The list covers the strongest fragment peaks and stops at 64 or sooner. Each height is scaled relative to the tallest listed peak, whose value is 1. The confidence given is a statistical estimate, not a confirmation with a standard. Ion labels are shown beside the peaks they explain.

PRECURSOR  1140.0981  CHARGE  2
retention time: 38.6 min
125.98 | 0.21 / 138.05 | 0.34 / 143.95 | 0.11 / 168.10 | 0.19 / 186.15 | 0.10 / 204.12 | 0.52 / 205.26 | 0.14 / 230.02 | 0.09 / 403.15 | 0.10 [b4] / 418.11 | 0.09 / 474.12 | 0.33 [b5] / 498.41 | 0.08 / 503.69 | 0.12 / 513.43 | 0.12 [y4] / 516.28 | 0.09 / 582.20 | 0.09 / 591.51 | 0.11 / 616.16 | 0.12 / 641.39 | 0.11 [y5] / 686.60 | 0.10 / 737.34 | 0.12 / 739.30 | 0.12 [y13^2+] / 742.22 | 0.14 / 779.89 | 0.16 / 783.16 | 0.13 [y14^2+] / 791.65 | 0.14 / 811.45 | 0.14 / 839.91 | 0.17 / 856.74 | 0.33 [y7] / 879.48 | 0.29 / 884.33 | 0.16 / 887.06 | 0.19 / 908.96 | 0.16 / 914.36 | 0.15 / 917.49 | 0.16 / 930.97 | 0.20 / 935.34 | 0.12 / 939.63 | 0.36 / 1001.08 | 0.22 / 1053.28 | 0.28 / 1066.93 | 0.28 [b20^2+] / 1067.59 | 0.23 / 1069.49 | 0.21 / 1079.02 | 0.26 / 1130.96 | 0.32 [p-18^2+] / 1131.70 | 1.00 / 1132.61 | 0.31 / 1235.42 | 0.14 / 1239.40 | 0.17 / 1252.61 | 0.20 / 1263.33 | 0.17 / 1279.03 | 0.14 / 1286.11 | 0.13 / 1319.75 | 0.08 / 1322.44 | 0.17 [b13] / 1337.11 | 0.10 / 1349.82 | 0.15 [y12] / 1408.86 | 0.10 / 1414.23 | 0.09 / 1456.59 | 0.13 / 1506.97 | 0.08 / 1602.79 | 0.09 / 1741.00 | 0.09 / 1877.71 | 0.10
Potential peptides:
* AAMEALQSQALHATSQQPLRK, probability 99%
Modified residues: none | Molecular formula: C96H163N31O31S | Precursor error: -1.6 ppm | Explained intensity: 18% | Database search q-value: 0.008 | Protein match: Septin-8 (Septin8, Q8CHH9) | Location: 403-423 | Protein's organism: Mus musculus | Stretches of unproven order: A1-E4, L6-Q7, A10-A13, S15-Q16, P18-R20

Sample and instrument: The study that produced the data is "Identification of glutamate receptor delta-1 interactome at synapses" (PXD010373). Taxonomy: Mus musculus. Experimental condition: strain: Swiss; material: brain synaptic membrane fraction; time: postnatal day 15; extract: immunoprecipitation, on-bead tryptic digest. The peptides result from digestion with trypsin. Spectra were acquired by HCD fragmentation; the instrument was Orbitrap Fusion Lumos. Fragment m/z values are accurate only to about 0.5.